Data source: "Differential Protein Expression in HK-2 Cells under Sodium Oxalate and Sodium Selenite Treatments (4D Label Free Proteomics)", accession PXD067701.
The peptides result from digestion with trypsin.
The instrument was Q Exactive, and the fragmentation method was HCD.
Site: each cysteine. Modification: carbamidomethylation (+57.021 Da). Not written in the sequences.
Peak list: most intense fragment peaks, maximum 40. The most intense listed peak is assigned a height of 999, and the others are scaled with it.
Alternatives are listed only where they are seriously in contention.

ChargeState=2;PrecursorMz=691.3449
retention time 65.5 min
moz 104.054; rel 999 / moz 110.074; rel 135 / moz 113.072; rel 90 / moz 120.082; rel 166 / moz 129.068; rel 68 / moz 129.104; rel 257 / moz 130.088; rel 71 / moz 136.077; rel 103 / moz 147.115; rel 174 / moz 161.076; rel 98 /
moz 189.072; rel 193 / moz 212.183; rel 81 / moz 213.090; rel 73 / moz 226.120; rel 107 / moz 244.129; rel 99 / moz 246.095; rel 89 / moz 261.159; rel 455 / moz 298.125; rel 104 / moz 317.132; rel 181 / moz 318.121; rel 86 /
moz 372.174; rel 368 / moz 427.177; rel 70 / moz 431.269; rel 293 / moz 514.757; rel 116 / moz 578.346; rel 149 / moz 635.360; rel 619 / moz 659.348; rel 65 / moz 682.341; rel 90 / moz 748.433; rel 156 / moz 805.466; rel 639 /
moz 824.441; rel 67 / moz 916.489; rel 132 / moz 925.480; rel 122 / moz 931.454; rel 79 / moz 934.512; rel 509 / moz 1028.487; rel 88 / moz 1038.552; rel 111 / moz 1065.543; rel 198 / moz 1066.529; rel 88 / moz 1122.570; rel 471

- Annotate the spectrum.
  147.115 -> y1 +K, 261.159 -> y2 +N, 431.269 -> y4 +GI, 578.346 -> y5 +F, 635.360 -> y6 +G, 748.433 -> y7 +I, 805.466 -> y8 +G, 934.512 -> y9 +E, 1065.543 -> y10 +M, 1122.570 -> y11 +G, 129.068 -> b2 +AG, 317.132 -> b4 +MG, 129.104 -> y1-H2O, 130.088 -> y1-NH3, 244.129 -> y2-NH3, 916.489 -> y9-H2O, 682.341 -> parent-H2O²⁺, 161.076 -> GM-CO internal, 189.072 -> GM internal, 246.095 -> GMG internal, 104.054 -> M immonium, 120.082 -> F immonium

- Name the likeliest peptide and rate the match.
  AGMGMEGIGFGINK, 0.99

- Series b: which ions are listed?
  b2 and b4.

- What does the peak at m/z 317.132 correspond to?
  The ion b4 accounts for m/z 317.132: the first 4 residues (AGMG), charge 1+.

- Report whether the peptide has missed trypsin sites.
  There are none.